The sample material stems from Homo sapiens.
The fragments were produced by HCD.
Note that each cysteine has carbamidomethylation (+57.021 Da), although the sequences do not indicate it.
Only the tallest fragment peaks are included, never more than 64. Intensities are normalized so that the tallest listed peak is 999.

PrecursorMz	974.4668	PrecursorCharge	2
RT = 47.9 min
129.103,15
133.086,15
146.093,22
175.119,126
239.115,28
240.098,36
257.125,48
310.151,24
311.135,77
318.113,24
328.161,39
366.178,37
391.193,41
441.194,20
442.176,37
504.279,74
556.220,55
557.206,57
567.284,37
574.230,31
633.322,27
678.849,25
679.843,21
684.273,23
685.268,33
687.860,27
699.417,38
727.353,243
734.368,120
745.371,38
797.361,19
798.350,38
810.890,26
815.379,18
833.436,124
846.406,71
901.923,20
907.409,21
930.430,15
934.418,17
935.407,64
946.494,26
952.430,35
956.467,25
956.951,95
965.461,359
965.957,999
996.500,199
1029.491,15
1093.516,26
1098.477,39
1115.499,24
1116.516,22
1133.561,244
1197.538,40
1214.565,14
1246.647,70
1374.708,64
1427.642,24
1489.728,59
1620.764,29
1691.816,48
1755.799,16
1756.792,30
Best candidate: QQAMDQLHYVTELTDR
Certainty: 99%
Chemical formula: C82H130N24O29S | Matched intensity: 85% | Protein's organism: Homo sapiens | Measured neutral mass: 1946.919 Da
Matched peaks: 175.119 y1; 391.193 y3; 504.279 y4; 633.322 y5; 734.368 y6; 833.436 y7; 996.500 y8; 1133.561 y9; 567.284 y9^2+; 1246.647 y10; 1374.708 y11; 687.860 y11^2+; 1489.728 y12; 745.371 y12^2+; 1620.764 y13; 810.890 y13^2+; 1691.816 y14; 846.406 y14^2+; 257.125 b2; 328.161 b3; 574.230 b5; 815.379 b7; 952.430 b8; 1115.499 b9; 1214.565 b10; 678.849 y11-H2O^2+; 901.923 y15-NH3^2+; 239.115 b2-H2O; 240.098 b2-NH3; 310.151 b3-H2O; 311.135 b3-NH3; 441.194 b4-H2O; 442.176 b4-NH3; 556.220 b5-H2O; 557.206 b5-NH3; 684.273 b6-H2O; 685.268 b6-NH3; 797.361 b7-H2O; 798.350 b7-NH3; 934.418 b8-H2O; 935.407 b8-NH3; 1098.477 b9-NH3; 1197.538 b10-NH3; 1427.642 b12-NH3; 1755.799 b15-H2O; 1756.792 b15-NH3; 965.461 prec-H2O^2+; 965.957 prec-NH3^2+; 318.113 int(AMD)